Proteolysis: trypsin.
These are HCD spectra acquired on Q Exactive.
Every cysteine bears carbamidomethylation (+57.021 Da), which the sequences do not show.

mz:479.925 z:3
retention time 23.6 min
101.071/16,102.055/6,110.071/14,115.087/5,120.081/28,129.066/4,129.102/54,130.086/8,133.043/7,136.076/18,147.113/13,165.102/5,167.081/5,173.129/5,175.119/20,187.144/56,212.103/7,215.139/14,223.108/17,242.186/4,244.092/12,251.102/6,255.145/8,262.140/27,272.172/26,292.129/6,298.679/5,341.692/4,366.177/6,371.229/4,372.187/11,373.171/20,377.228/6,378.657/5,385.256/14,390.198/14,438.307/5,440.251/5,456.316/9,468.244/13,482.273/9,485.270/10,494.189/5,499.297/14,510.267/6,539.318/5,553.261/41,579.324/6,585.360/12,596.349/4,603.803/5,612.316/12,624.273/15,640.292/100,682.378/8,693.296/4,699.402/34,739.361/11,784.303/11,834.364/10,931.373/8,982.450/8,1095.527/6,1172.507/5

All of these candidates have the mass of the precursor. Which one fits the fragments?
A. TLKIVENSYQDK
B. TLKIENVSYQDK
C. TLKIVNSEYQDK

Candidate B.

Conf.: confident, 99%
Peaks accounted for: 147.113: y_1 +K; 262.140: y_2 +D; 390.198: y_3 +Q; 553.261: y_4 +Y; 640.292: y_5 +S; 739.361: y_6 +V; 982.450: y_8 +EN; 1095.527: y_9 +I; 612.316: y_10^2+ +K; 215.139: b_2 +TL; 456.316: b_4 +KI; 585.360: b_5 +E; 699.402: b_6 +N; 129.102: y_1-H2O; 130.086: y_1-NH3; 372.187: y_3-H2O; 373.171: y_3-NH3; 603.803: y_10-NH3^2+; 438.307: b_4-H2O; 682.378: b_6-NH3; 341.692: b_6-NH3^2+; 187.144: a_2; 223.108: internal SY-CO; 242.186: internal LK; 244.092: internal EN; 251.102: internal SY; 292.129: internal YQ; 371.229: internal KIE; 485.270: internal KIEN; 494.189: internal SYQD; 101.071: immonium Q; 102.055: immonium E; 136.076: immonium Y